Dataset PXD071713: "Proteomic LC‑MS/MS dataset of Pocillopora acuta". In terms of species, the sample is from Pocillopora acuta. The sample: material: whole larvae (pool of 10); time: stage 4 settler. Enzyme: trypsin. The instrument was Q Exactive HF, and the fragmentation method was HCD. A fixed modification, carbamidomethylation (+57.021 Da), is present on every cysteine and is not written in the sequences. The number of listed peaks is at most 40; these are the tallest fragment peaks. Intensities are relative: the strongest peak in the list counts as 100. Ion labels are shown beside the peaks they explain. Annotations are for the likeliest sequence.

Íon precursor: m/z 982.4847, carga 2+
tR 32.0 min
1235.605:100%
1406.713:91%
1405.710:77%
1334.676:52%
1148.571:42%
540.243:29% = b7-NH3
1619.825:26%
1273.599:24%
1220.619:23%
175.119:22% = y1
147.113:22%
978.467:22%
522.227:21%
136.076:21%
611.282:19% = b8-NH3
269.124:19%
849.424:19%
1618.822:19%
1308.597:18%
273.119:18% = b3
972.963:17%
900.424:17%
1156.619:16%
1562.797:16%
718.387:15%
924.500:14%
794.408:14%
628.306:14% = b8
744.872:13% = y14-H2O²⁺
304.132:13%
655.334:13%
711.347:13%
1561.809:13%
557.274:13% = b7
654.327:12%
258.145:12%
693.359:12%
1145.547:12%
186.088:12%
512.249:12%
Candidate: ASNAGGVAVSGLEM[+15.9949]SQNSLR
Certainty: tentative, 60%
Next best: KESNCVFLYISYRER - doubtful, 10%; something else - doubtful, 30%
The evidence is split between these peptides.